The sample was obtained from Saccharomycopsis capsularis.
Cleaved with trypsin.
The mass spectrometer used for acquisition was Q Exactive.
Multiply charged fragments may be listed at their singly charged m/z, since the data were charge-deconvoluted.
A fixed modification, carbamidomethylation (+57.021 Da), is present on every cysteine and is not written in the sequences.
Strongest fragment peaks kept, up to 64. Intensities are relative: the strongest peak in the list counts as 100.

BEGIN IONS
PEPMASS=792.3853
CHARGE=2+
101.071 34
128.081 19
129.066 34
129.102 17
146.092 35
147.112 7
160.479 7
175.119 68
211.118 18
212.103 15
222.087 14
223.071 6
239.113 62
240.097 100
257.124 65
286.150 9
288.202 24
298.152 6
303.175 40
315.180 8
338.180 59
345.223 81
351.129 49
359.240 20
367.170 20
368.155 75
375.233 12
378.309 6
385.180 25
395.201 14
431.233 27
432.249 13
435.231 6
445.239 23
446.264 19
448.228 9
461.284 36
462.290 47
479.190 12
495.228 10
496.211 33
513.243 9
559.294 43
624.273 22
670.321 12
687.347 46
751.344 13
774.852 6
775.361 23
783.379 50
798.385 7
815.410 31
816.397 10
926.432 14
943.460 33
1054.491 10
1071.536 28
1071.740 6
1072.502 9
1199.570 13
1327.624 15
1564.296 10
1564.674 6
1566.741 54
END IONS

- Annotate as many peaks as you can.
  175.119 = y1 +R | 303.175 = y2 +Q | 431.233 = y3 +Q | 559.294 = y4 +Q | 687.347 = y5 +Q | 815.410 = y6 +Q | 943.460 = y7 +Q | 1071.536 = y8 +Q | 1199.570 = y9 +Q | 1327.624 = y10 +Q | 257.124 = b2 +QQ | 385.180 = b3 +Q | 513.243 = b4 +Q | 286.150 = y2-NH3 | 670.321 = y5-NH3 | 798.385 = y6-NH3 | 926.432 = y7-NH3 | 1054.491 = y8-NH3 | 239.113 = b2-H2O | 240.097 = b2-NH3 | 367.170 = b3-H2O | 368.155 = b3-NH3 | 495.228 = b4-H2O | 496.211 = b4-NH3 | 624.273 = b5-NH3 | 751.344 = b6-H2O | 101.071 = a1 | 783.379 = p-H2O++

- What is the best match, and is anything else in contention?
  QQQQQQQQQQQR
Assignment confidence: 99%